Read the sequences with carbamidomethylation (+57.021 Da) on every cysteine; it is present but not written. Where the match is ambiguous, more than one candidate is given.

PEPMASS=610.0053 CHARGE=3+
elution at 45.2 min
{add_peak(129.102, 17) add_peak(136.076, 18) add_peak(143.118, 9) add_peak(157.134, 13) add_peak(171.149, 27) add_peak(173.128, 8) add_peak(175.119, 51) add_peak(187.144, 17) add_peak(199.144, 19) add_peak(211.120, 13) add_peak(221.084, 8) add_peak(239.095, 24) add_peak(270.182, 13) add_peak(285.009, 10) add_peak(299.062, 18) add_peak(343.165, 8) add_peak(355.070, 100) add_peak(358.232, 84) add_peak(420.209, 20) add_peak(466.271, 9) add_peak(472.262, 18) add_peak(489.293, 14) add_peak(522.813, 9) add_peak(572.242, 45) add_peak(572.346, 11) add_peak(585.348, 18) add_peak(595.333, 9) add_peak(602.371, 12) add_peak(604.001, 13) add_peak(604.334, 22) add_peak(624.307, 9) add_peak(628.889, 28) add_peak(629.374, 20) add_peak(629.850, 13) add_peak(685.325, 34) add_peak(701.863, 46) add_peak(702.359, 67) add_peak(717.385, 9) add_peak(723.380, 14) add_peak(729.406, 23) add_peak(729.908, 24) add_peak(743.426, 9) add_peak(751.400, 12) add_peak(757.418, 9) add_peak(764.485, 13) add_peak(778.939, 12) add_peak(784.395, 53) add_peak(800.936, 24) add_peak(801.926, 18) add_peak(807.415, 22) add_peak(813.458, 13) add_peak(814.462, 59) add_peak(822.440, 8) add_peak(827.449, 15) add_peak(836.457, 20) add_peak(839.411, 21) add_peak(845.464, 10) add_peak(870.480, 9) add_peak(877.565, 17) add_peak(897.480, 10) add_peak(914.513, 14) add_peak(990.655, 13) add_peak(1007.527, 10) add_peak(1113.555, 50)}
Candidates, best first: {"ARDNDIVITDLLASRR": "confident"}
Modifications: none | Error: -1.2 ppm | Explained intensity: 42% | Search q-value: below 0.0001 | Protein match: ABC transporter ATP-binding protein (FRAAL1581, Q0RQD9) | Protein's organism: Frankia alni | Order not shown by the fragments: A1-R2, N4-D5, T9-D10, A13-R15
Matched peaks: 175.119 y1; 489.293 y4; 602.371 y5; 358.232 y6 2+; 466.271 y8 2+; 522.813 y9 2+; 572.346 y10 2+; 628.889 y11 2+; 743.426 y13 2+; 800.936 y14 2+; 572.242 b5; 685.325 b6; 343.165 b6 2+; 784.395 b7; 897.480 b8; 1113.555 b10; 827.449 b15 2+; 472.262 y4-NH3; 585.348 y5-NH3; 813.458 y7-NH3; 914.513 y8-NH3; 870.480 y15-NH3 2+; 211.120 b2-NH3; 604.001 parent-H2O 3+; 604.334 parent-NH3 3+

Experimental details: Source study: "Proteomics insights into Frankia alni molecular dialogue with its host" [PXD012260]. The sample derives from Frankia alni ACN14a. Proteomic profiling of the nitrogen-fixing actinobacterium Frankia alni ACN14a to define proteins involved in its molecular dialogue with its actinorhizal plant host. Enzymatic digestion was performed using trypsin. Instrument used: Q Exactive.